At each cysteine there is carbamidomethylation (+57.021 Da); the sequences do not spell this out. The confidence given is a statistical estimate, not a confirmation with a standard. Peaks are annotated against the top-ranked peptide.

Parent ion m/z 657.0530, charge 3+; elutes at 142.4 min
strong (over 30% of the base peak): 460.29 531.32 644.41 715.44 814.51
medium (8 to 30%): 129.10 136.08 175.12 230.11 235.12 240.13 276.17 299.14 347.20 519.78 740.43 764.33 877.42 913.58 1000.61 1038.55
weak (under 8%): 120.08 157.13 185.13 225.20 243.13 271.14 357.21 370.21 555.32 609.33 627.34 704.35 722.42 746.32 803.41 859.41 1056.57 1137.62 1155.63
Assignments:
mz,ion
175.12,y1
276.17,y2
347.20,y3
460.29,y4
531.32,y5
644.41,y6
715.44,y7
814.51,y8
913.58,y9
1000.61,y10
357.21,b3
627.34,b6
740.43,b7
1056.57,b10
1155.63,b11
240.13,b2-H2O
609.33,b6-H2O
722.42,b7-H2O
1038.55,b10-H2O
519.78,b10-H2O^2+
1137.62,b11-H2O
157.13,int. AL-CO
185.13,int. AL
230.11,int. TQ
271.14,int. VGN
370.21,int. VGNV
Ranked matches:
  EKVGNVITQSVVALAIATR (99%)
Chemical formula: C86H153N25O27
Calculated mass: 1968.1368 Da
Mass error: +0.2 ppm
Bonds covered: 13 of 18
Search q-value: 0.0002
Source protein: OorC subunit of 2-oxoglutarate:acceptor oxidoreductase (NAMH_1226, B9L5I1)
Precursor neutral mass: 1968.137 Da
Probable second peptide in the scan: HPWDDILYQVDKAEEL/3 at m/z 657.65, with b2 235.12, y6 704.35, b6 764.33, y7 803.41, b7 877.42

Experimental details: Sample source (organism): Nautilia sp. PV-1. Experimental condition: strain: PV-1; material: cells; genome: NZ_CP026530. The protein sample was treated with trypsin for digestion. The measurements were made on Q Exactive HF.